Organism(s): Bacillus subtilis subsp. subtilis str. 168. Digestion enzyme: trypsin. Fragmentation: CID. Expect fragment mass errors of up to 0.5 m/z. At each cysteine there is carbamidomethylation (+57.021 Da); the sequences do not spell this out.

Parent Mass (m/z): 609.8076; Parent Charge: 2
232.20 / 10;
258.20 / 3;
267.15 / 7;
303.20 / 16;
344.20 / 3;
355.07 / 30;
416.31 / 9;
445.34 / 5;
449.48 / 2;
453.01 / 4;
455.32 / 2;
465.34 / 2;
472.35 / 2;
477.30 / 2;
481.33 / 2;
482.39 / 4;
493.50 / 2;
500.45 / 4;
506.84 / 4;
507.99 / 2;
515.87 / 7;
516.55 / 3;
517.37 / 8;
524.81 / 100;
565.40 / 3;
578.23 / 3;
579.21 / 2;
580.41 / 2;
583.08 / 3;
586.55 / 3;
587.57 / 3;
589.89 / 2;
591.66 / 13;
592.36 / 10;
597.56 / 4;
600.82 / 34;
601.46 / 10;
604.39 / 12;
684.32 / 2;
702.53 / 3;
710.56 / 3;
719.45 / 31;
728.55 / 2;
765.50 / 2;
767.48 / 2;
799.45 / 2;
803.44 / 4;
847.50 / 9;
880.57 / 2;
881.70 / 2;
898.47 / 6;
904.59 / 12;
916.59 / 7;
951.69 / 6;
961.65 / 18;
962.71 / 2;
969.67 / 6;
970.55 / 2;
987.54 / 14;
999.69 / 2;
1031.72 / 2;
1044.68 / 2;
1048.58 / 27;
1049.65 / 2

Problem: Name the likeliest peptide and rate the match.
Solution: GISGGQDSTLAGR
Probability: 0.99
Alternatives: n/a

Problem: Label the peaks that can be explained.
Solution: [(524.81, "y11++"), (600.82, "precursor-H2O++"), (719.45, "y7+"), (1048.58, "y11+"), (961.65, "y10+"), (303.20, "y3+"), (987.54, "b11+"), (604.39, "y6+"), (904.59, "y9+"), (232.20, "y2+"), (847.50, "y8+"), (416.31, "y4+"), (517.37, "y5+"), (916.59, "b10+"), (969.67, "b11-H2O+"), (898.47, "b10-H2O+"), (482.39, "b6-H2O+"), (803.44, "b9+"), (344.20, "a5+"), (258.20, "b3+"), (481.33, "y10++"), (962.71, "y10+ isotope"), (1049.65, "y11+ isotope"), (684.32, "b8-H2O+")]

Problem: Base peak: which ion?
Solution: The peak at m/z 524.81 comes from y11++, that is, the last 11 residues (SGGQDSTLAGR), charge 2+.

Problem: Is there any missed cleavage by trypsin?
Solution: There are none.

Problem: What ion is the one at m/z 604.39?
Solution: The signal at m/z 604.39 corresponds to y6+, namely the last 6 residues (STLAGR), charge 1+.